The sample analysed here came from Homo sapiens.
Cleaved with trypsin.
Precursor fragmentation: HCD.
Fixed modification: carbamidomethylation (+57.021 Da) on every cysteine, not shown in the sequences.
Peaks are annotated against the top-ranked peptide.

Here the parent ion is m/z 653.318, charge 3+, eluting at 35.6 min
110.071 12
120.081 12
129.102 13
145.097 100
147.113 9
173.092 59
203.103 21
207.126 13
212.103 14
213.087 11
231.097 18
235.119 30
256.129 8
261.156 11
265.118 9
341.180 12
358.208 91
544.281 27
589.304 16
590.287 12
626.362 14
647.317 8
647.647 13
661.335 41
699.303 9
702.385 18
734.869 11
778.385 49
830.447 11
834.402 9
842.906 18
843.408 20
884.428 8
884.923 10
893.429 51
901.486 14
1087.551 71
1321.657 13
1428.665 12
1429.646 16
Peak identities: 110.07 immonium H, 120.08 immonium F, 129.10 y1-H2O, 145.10 a2, 147.11 y1, 173.09 b2, 203.10 int. TE-CO, 207.13 int. PH-CO, 212.10 int. PN, 213.09 int. TE-H2O, 231.10 int. TE, 235.12 int. PH, 256.13 b3-H2O, 261.16 y2, 341.18 y3-NH3, 358.21 y3, 544.28 y10^2+, 647.32 precursor-H2O^3+, 647.65 precursor-NH3^3+, 661.34 y12^2+, 734.87 y13^2+, 778.39 y14^2+, 842.91 y15^2+, 843.41 y15^2+ isotope, 884.43 y16-H2O^2+, 884.92 y16-NH3^2+, 893.43 y16^2+, 1087.55 y10, 1321.66 y12
Top candidate: TATESFPHPGFNNSLPNK, probability 99%
Modifications: none
Molecular formula: C87H128N24O28
Calculated mass: 1956.9330 Da
Matched intensity: 85%
Species: Homo sapiens
Precursor neutral mass: 1956.932 Da